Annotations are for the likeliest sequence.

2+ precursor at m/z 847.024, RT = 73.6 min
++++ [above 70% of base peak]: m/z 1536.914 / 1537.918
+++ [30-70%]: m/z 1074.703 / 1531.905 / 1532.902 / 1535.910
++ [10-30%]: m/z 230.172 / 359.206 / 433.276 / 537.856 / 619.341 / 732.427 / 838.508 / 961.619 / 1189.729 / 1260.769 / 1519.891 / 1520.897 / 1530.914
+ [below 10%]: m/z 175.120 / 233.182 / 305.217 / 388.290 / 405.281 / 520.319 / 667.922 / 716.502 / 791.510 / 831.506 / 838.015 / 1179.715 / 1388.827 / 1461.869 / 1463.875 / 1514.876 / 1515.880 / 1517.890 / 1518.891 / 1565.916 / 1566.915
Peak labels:
mz,ion
175.12,y1 +R
359.21,y3 +PS
791.51,y4 +K[+304.2071]
961.62,y6 +IG
1074.70,y7 +I
537.86,y7^2+
1189.73,y8 +D
1260.77,y9 +A
433.28,b1 +[+304.2071]-Q
619.34,b3 +AD
732.43,b4 +I
667.92,b7^2+ +IGK[+304.2071]
831.51,y5-17
405.28,a1
838.02,precursor-18^2+
838.51,precursor-17^2+
716.50,int. IIGK[+304.2071]
305.22,intact tag
First choice: [+304.2071]-QADIIGK[+304.2071]PSR
Estimated confidence: very strong
Close rivals: -
Modifications: a TMTpro tag on the N-terminus and a TMTpro tag on K7
Chemical formula: C62[13C]14H131N17[15N]4O21
Explained intensity: 33%
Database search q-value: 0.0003
Protein match: Glycerol-3-phosphate phosphatase (Pgp, Q8CHP8)

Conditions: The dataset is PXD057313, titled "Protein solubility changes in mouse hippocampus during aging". This one is from Mus musculus. Sample conditions: run type: fraction series; material: hippocampus; fraction: 1. The peptides come from proteins digested with trypsin. Fragmentation was carried out by HCD, with Orbitrap Exploris 480 as the instrument.